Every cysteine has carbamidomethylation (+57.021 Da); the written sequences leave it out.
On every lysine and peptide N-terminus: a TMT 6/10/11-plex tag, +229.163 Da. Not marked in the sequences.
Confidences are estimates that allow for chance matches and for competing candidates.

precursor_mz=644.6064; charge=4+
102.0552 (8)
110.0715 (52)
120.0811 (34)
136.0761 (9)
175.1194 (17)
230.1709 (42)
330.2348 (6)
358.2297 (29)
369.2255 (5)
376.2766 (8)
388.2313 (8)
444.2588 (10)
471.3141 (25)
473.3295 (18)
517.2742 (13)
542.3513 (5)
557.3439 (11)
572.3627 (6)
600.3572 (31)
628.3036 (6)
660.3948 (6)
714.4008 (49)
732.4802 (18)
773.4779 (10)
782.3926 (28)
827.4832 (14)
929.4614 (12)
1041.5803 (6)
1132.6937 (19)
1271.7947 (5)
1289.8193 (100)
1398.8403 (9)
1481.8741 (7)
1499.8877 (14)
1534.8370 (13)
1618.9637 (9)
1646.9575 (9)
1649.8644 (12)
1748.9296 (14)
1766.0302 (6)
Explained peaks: 175.1194 [y1 +R]; 388.2313 [y3 +NV]; 517.2742 [y4 +E]; 782.3926 [y6 +HQ]; 929.4614 [y7 +F]; 1534.8370 [y10 +KTF]; 1649.8644 [y11 +D]; 1748.9296 [y12 +V]; 358.2297 [b1 +Q]; 471.3141 [b2 +I]; 600.3572 [b3 +E]; 714.4008 [b4 +N]; 827.4832 [b5 +I]; 1041.5803 [b7 +VD]; 1398.8403 [b8 +K]; 1499.8877 [b9 +T]; 1646.9575 [b10 +F]; 628.3036 [y5-NH3]; 1481.8741 [b9-H2O]; 330.2348 [a1]; 572.3627 [a3]; 1618.9637 [a10]; 102.0552 [imm(E)]; 110.0715 [imm(H)]; 120.0811 [imm(F)]; 230.1709 [cleaved tag]
Match: QIENIVDKTFFHQENVR
Assignment confidence: very strong
Alternative assignments: none
Intensity explained: 67% | Backbone bonds with an ion: 14 of 16 | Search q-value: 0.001 | Protein match: Large subunit GTPase 1 homolog (LSG1, Q9H089) | Location: 587-603 | Species: Homo sapiens | Precursor neutral mass: 2574.396 Da | Order not shown by the fragments: H12-Q13, N15-V16

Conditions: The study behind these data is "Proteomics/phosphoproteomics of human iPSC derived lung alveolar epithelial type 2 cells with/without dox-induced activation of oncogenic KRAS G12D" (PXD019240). Organism(s): Homo sapiens. Recorded for this sample: strain: iPSC line with NKX2-1 GFP and SFTPC tdTomato reporters; material: iPSC-derived alveolar epithelial type 2 cells; genotype: doxycycline-inducible KRAS G12D in AAVS1; extract: whole proteome; tmt mix: doxycycline vs vehicle. Protease for the digest: trypsin. The experiment used Q Exactive HF-X as its mass spectrometer. Fragment m/z values are singly charged equivalents where a charge could be assigned, and as recorded otherwise.